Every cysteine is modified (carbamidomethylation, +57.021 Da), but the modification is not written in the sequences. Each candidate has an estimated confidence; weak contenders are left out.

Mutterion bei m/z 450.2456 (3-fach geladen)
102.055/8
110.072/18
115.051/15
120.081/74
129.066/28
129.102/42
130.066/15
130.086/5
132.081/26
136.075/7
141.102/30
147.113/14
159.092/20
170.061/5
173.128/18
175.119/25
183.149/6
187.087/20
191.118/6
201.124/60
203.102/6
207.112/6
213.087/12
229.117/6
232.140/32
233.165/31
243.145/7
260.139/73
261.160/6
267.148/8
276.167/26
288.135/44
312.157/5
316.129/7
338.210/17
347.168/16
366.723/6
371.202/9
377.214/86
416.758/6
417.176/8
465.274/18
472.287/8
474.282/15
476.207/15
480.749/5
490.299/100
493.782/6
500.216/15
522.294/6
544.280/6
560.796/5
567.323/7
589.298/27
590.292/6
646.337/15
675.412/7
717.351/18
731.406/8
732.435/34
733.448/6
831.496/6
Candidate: TWETVK[+114.0429]LTTR
Posterior probability: 99%
Could also be: n/a
Mods: a diglycine remnant of ubiquitin on K6
Calculated mass: 1347.7147 Da
Precursor error: +0.2 ppm
Matched intensity: 39%
Bond coverage: 8 of 9
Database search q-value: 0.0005
Source protein: ADP-sugar pyrophosphatase (Nudt5, Q9JKX6)
Taxon: Mus musculus
Fragment matches:
mz,ion
175.119,y1 +R
276.167,y2 +T
377.214,y3 +T
490.299,y4 +L
732.435,y5 +K[+114.0429]
366.723,y5^2
831.496,y6 +V
288.135,b2 +TW
417.176,b3 +E
472.287,y4-18
522.294,y8-18^2
500.216,b4-18
260.139,a2
102.055,E immonium
159.092,W immonium

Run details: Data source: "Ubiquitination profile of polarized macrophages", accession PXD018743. The sample was taken from Mus musculus. Recorded for this sample: material: macrophages; treatment: vehicle (PBS); extract: K-ε-GG ubiquitin remnant peptide enrichment. Enzymatic digestion was performed using trypsin. The measurements used Q Exactive as the mass spectrometer and HCD for fragmentation.